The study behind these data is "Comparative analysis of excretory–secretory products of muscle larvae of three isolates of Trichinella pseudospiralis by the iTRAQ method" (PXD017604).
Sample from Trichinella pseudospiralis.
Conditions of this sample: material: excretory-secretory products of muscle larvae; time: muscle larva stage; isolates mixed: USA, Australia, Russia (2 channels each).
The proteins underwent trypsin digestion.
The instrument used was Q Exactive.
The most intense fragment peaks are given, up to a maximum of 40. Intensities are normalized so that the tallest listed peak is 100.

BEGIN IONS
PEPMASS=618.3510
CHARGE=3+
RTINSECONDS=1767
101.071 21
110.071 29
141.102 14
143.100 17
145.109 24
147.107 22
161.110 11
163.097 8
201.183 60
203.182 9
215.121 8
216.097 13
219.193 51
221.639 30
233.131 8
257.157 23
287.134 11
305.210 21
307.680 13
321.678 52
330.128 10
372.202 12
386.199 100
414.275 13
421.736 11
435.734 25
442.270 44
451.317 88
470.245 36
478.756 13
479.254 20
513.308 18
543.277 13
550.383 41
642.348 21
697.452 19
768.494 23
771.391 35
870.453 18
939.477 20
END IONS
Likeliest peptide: [+304.2054]-HAEEVSQAFVK[+304.2054]
P(correct): 0.99
Not ruled out: none in contention
Molecular formula: C69[13C]14H133N21[15N]2O24; Intensity explained: 72%; Bond coverage: 10 of 10; Measured neutral mass: 1852.031 Da
Labelled peaks: y1 451.317, y2 550.383, y3 697.452, y4 768.494, b1 442.270, b1++ 221.639, b2 513.308, b2++ 257.157, b3 642.348, b3++ 321.678, b4 771.391, b4++ 386.199, b5 870.453, b5++ 435.734, b6++ 479.254, b7++ 543.277, b6-H2O 939.477, b6-H2O++ 470.245, a1 414.275, int(SQ) 216.097, int(SQA) 287.134, int(AEE) 330.128, imm(Q) 101.071, imm(H) 110.071, cleaved tag 305.210